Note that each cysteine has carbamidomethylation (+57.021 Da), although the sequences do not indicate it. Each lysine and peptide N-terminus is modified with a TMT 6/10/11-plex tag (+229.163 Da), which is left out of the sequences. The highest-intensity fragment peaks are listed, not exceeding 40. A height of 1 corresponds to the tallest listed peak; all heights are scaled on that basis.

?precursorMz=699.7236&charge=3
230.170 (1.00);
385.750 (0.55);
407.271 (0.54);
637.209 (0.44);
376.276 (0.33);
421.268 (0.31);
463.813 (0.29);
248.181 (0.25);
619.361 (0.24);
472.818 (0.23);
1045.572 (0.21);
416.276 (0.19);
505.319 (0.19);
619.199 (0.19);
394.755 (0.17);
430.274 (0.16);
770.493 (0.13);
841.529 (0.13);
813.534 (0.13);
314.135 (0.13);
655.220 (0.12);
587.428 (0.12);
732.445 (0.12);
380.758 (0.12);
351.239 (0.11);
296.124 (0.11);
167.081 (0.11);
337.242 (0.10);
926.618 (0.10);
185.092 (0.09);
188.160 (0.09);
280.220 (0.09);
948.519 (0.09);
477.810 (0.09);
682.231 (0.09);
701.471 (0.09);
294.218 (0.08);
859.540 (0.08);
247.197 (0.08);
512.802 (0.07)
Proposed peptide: KNS(ph)AIPSELNEK, probability 0.99
Mods: phosphorylation on S3
Organism: Homo sapiens
Observed mass: 2096.149 Da
Order not fixed by the main ion series: S3-I5, S7-E8
Peak labels: tag ion (230.17), b1^2 (294.22), PSE-H2O internal (296.12), PSE internal (314.14), b2^2 (351.24), y1 (376.28), b3-H3PO4^2 (385.75), b4-H3PO4^2 (421.27), b5-H3PO4^2 (477.81), y2 (505.32), b1 (587.43), y3 (619.36), b2 (701.47), y4 (732.45), b3-H3PO4 (770.49), b4-H3PO4 (841.53), y6 (948.52), y7 (1045.57)

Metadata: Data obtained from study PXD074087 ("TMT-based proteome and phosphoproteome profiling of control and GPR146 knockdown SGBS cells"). The material is from Homo sapiens. The study asks how the orphan receptor GPR146 shapes protein abundance and phosphorylation signalling in human SGBS preadipocytes. Control and GPR146 knockdown cells (three replicates each) were multiplexed with TMT6plex and analysed as total proteome input and as TiO2-enriched phosphopeptides, each fractionated by high-pH reversed phase. The sample: strain: SGBS; material: preadipocyte cells; extract: TiO2-enriched phosphopeptides; multiplexed conditions: control and GPR146 knockdown, 3 replicates each. enzyme=trypsin. Measured on Orbitrap Fusion Lumos (HCD).